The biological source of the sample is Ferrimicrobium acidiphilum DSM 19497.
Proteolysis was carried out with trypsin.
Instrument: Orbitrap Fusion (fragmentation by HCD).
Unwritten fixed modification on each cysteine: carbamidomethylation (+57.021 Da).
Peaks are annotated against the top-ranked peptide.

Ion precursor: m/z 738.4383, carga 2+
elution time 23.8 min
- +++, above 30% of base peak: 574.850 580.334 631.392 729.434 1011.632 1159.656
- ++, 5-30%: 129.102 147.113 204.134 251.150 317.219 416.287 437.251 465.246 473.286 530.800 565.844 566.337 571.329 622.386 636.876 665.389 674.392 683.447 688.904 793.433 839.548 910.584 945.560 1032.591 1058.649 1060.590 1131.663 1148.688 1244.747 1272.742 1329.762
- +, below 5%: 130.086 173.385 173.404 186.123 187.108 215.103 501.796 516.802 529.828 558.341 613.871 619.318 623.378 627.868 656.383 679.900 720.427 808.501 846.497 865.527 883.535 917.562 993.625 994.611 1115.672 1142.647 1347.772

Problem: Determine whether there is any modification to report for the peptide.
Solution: No, none to report.

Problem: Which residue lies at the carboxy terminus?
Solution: That is lysine (K).

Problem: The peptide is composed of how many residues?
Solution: A total of 14 residues.

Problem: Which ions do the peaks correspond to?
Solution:
  147.113 y1 +K
  204.134 y2 +G
  317.219 y3 +I
  416.287 y4 +V
  683.447 y7 +PGI
  839.548 y8 +R
  910.584 y9 +A
  1011.632 y10 +T
  1148.688 y11 +H
  574.850 y11^2
  631.392 y12^2 +I
  688.904 y13^2 +D
  215.103 b2 +VD
  465.246 b4 +IH
  793.433 b7 +TAR
  1060.590 b10 +PGI
  530.800 b10^2
  1159.656 b11 +V
  580.334 b11^2
  1272.742 b12 +I
  636.876 b12^2
  1329.762 b13 +G
  665.389 b13^2
  129.102 y1-H2O
  130.086 y1-NH3
  186.123 y2-H2O
  993.625 y10-H2O
  994.611 y10-NH3
  1131.663 y11-NH3
  565.844 y11-H2O^2
  566.337 y11-NH3^2
  1244.747 y12-NH3
  622.386 y12-H2O^2
  679.900 y13-H2O^2
  619.318 b6-H2O
  571.329 b11-H2O^2
  627.868 b12-H2O^2
  656.383 b13-H2O^2
  187.108 a2
  437.251 a4
  1032.591 a10
  729.434 precursor-H2O^2
  251.150 IH internal

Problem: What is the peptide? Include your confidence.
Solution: VDIHTARPGIVIGK - firm

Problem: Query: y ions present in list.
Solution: y1, y2, y3, y4, y7, y8, y9, y10, y11, y12 and y13.

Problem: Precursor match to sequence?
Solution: Calculation gives m/z 738.4383, hence an error of 0.0 ppm.

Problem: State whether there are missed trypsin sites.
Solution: No site was missed.